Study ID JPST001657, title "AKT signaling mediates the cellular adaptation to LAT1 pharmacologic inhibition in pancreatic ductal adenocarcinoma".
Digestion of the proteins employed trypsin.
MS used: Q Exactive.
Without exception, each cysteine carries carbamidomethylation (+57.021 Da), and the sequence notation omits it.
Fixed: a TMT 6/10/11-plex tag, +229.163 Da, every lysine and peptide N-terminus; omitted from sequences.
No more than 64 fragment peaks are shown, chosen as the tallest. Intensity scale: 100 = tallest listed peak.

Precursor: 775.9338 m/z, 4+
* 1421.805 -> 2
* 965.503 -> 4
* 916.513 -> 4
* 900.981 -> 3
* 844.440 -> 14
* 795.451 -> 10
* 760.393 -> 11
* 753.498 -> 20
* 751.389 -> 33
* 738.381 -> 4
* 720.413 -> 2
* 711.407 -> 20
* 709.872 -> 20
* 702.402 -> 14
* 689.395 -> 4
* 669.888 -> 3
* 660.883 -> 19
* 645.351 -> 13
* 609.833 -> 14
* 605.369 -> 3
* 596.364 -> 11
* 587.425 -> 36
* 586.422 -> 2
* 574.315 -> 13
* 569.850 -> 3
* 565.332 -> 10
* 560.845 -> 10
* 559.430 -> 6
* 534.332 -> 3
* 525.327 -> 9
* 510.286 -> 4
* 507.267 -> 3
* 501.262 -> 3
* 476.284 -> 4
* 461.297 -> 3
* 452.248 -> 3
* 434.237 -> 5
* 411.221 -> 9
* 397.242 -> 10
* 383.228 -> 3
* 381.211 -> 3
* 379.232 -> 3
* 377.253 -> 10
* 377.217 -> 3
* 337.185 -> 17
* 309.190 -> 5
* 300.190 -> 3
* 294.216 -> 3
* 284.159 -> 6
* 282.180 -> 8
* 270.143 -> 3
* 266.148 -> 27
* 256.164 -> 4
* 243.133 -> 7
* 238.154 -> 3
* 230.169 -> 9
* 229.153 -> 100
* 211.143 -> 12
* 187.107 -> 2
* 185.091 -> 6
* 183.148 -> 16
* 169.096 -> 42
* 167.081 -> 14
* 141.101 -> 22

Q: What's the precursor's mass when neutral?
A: Neutral mass: 3099.706 Da; formula: (m/z − 1.00728) × 4.

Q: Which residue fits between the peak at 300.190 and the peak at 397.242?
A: Here the gap is 97.052, a match for proline (P) with its residue mass of 97.053.

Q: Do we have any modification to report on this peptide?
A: Yes - phosphorylation on S3.

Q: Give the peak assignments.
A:
229.153 → y2
169.096 → internal-PA
587.425 → b1
751.389 → b10-H2O++
266.148 → internal-PAP
141.101 → internal-PA-CO
753.498 → b3-H3PO4
711.407 → b10-H3PO4++
709.872 → b9++
660.883 → b9-H3PO4++
337.185 → internal-PAPA
844.440 → b12++
609.833 → b7++
167.081 → internal-PS-H2O
574.315 → b6++
645.351 → b8++
211.143 → y2-H2O
596.364 → b8-H3PO4++
760.393 → b10++
795.451 → b12-H3PO4++
560.845 → b7-H3PO4++
397.242 → y4
565.332 → y6
377.253 → b3-H3PO4++
411.221 → internal-PALE
230.169 → tag ion
525.327 → b6-H3PO4++
282.180 → y3-H2O
243.133 → internal-LE
284.159 → internal-PSV
185.091 → internal-PS
559.430 → a1
434.237 → internal-PAPAP
510.286 → b5++
965.503 → b14++
916.513 → b14-H3PO4++
300.190 → y3
270.143 → internal-TPA
379.232 → y4-H2O
294.216 → b1++
383.228 → internal-TPAL
900.981 → b13++
381.211 → internal-PSVP
461.297 → b5-H3PO4++
452.248 → internal-PSVPA
187.107 → internal-SV
1421.805 → b10-H3PO4

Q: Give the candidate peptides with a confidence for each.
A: KPS(ph)PAQAAETPALELPLPSVPAPAPL [99%]